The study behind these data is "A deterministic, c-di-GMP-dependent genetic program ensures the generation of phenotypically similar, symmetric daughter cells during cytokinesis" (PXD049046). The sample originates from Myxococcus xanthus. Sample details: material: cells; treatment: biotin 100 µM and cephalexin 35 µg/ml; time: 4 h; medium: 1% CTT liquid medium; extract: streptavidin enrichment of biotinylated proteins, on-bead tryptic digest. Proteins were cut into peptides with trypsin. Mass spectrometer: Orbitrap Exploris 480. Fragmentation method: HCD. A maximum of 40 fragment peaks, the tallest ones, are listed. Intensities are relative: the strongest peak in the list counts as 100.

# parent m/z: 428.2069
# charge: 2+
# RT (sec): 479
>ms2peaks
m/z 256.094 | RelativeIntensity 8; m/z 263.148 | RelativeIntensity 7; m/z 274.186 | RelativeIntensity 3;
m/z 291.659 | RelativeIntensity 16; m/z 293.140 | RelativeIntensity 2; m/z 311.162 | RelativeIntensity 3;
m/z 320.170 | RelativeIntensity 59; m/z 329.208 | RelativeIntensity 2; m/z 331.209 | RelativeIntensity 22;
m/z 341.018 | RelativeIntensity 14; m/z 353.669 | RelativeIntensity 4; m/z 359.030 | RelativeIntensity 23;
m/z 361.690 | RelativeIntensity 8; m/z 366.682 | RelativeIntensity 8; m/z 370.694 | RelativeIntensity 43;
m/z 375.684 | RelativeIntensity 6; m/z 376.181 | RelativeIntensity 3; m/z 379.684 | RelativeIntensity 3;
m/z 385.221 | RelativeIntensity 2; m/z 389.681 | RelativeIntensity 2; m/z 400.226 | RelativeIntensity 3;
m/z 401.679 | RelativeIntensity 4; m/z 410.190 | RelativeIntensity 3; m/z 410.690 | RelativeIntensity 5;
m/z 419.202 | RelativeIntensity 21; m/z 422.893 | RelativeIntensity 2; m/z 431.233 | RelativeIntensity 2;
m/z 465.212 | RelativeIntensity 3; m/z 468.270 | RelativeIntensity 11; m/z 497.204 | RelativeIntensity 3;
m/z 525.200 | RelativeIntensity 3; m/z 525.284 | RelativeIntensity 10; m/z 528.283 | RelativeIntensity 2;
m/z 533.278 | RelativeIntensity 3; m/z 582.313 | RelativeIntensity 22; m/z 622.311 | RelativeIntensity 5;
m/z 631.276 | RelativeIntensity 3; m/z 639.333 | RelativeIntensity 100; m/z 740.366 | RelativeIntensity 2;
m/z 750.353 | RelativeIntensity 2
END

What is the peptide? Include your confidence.
DTGGGHGVR - very high

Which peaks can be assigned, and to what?
256.09: b3-H2O
263.15: y5++
274.19: y2
291.66: y6++
320.17: y7++
331.21: y3
361.69: y8-H2O++
370.69: y8++
419.20: p-H2O++
468.27: y4
525.20: b6
525.28: y5
582.31: y6
622.31: y7-NH3
639.33: y7

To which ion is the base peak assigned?
The annotation at m/z 639.333 is y7, which stands for the last 7 residues (GGGHGVR), charge 1+.

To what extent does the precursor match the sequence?
Against the calculated m/z of 428.2070, the error is -0.3 ppm.

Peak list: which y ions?
y2, y3, y4, y5, y6, y7 and y8.

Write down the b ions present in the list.
b6.